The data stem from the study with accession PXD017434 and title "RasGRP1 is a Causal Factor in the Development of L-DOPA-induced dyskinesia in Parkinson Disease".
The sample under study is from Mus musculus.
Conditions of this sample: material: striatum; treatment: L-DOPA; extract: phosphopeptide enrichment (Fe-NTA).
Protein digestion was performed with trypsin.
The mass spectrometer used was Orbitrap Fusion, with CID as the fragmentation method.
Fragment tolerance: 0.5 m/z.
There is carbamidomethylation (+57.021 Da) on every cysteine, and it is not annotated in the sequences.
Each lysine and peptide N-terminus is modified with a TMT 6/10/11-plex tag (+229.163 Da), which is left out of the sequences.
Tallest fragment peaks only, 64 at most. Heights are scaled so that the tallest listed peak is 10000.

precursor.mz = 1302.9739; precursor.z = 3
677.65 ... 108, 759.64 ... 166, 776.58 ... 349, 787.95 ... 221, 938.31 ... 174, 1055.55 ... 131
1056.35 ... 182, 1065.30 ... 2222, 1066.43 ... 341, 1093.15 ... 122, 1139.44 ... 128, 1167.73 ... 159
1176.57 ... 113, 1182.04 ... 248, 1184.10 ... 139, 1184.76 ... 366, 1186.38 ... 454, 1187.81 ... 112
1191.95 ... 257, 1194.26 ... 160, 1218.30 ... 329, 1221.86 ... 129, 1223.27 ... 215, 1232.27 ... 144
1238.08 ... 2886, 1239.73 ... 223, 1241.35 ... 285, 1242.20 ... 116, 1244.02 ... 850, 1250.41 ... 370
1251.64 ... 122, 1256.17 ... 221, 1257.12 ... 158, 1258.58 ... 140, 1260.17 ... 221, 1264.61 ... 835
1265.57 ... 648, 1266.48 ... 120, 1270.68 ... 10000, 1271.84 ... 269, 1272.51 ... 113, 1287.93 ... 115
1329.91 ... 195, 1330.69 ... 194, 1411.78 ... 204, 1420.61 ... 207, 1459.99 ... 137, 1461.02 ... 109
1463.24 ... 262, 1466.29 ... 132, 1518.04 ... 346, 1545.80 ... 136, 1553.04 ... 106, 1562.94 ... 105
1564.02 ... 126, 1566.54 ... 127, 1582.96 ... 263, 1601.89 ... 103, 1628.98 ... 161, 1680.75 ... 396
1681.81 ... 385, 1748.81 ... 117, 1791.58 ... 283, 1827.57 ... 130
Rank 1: KAEGAGT(ph)EEEGT(ph)PKESEPQAAADATEVK (0.95)
Modifications: phosphorylation on T7 and phosphorylation on T12 | Monoisotopic mass: 3905.8996 Da | Matched intensity: 52% | Backbone bonds with an ion: 3 of 27 | Protein match: Brain acid soluble protein 1 (Basp1, Q91XV3) | Taxon: Mus musculus
What each peak is:
y(5)	776.58
y(16)++	1065.30
b(8)-H3PO4	1184.76
y(19)-H2O++	1239.73
b(8)-H2O	1264.61
p-H3PO4+++	1270.68
b(9)	1411.78
b(12)-H3PO4	1680.75
b(12)-H3PO4 13C	1681.81